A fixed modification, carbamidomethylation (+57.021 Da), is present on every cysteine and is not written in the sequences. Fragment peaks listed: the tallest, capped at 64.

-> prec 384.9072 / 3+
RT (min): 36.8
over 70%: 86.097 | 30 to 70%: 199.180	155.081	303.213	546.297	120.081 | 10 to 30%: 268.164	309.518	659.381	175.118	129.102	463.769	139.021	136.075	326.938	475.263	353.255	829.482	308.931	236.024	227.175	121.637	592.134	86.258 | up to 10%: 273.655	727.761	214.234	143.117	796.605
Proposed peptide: ILPGILAGDKR
Confidence: 99%
Modified residues: none; Monoisotopic mass: 1151.7026 Da; Precursor mass error: -2.5 ppm; Bond coverage: 7 of 10
Fragment annotation:
* 86.10 = imm. L/I
* 199.18 = a2
* 155.08 = internal PG
* 303.21 = y2
* 546.30 = y5
* 268.16 = internal LPG
* 309.52 = y9^3
* 659.38 = y6
* 175.12 = y1
* 463.77 = y9^2
* 475.26 = y4
* 829.48 = y8
* 227.18 = b2
* 273.66 = y5^2

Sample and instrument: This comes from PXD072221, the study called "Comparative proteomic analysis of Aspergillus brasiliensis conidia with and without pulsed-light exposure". Species: Aspergillus brasiliensis CBS 101740. Recorded for this sample: strain: CBS 101740; material: conidia; treatment: untreated control; dose: 0 J/cm2. The digest was prepared with trypsin. Which instrument? Q Exactive HF.